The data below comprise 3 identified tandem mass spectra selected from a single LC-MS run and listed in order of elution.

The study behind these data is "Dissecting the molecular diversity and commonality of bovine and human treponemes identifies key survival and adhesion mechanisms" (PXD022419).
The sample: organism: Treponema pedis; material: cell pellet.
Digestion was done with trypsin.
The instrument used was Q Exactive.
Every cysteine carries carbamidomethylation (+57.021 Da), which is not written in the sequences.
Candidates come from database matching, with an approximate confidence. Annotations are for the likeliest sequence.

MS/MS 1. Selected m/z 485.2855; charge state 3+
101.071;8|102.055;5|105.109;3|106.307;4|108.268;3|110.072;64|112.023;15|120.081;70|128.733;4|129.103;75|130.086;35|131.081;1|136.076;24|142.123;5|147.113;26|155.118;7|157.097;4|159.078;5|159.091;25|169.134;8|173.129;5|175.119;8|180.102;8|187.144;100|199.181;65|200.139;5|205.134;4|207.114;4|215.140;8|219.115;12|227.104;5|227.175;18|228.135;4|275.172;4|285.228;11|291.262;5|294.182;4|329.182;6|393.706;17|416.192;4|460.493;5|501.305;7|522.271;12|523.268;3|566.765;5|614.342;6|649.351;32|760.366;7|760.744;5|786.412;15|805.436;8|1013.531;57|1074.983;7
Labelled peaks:
y1 +K: 147.11
y7: 649.35
y8 +H: 786.41
y8++: 393.71
y11 +GGI: 1013.53
y13++ +TI: 614.34
b2 +II: 227.18
y1-H2O: 129.10
y1-NH3: 130.09
y2-H2O: 200.14
a2: 199.18
int IGG: 228.14
int TIGG: 329.18
immonium H: 110.07
Potential peptides: {"IITIGGIHGTVSSAK": "fairly high"}
Elemental formula: C64H112N18O20
Error: +3.2 ppm
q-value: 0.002
Neutral mass: 1452.835 Da
Order not shown by the fragments: T3-I4, G5-I7, G9-A14

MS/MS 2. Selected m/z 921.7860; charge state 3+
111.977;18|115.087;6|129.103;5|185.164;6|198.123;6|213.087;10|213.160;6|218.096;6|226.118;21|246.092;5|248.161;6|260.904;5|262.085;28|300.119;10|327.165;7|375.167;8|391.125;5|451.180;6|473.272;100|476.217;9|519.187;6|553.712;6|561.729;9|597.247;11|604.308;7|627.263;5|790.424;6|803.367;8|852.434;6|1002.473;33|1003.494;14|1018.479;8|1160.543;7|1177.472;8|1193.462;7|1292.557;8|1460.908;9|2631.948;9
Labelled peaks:
y2 +TK: 248.16
y4 +PQ: 473.27
y5 +M: 604.31
y7 +SV: 790.42
y9 +PD: 1002.47
y11 +SA: 1160.54
b2 +NM(+15.99): 262.09
b3 +I: 375.17
b4 +T: 476.22
b8: 803.37
b13: 1292.56
y1-H2O: 129.10
int VL-CO: 185.16
int PQ-CO: 198.12
int PD: 213.09
int VL: 213.16
int PQ: 226.12
int PDS: 300.12
int PQT: 327.17
int QM(+15.99)D: 391.13
Potential peptides: {"NM(+15.99)ITGAAQM(+15.99)DGAVLVVSAPDSVMPQTK": "fairly high"}
Elemental formula: C115H195N31O41S3
Error: +2.6 ppm
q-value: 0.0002
Neutral mass: 2762.336 Da
Order not shown by the fragments: N1-M2, G5-Q8, M9-V13, L14-V16, S17-A18, P19-D20, S21-V22, P24-Q25, T26-K27

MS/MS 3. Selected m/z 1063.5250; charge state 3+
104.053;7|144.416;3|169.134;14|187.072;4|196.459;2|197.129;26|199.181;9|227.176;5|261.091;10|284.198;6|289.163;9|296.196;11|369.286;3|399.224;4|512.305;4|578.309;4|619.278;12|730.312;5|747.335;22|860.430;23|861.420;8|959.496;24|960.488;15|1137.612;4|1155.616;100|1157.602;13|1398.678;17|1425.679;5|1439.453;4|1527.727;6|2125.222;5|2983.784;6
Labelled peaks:
y3 +GGR: 289.16
y6 +NSE: 619.28
y7 +Q: 747.34
y8 +I: 860.43
y9 +V: 959.50
y11 +PV: 1155.62
y11++: 578.31
y14 +GGE: 1398.68
y15 +E: 1527.73
b2 +II: 227.18
b3 +G: 284.20
b5 +ID: 512.31
y7-NH3: 730.31
y11-H2O: 1137.61
a2: 199.18
int PV-CO: 169.13
int EG: 187.07
int PV: 197.13
int ME: 261.09
int PVV: 296.20
int IGID: 399.22
immonium M: 104.05
Potential peptides: {"IIGIDLGTTNSCVSVMEGGEPVVIQNSEGGR": "fairly high"}
Elemental formula: C132H222N38O49S2
Error: +1.3 ppm
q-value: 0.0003
Neutral mass: 3187.553 Da
Order not shown by the fragments: I4-D5, L6-M16, G18-E20, P21-V22, N26-E28, G29-R31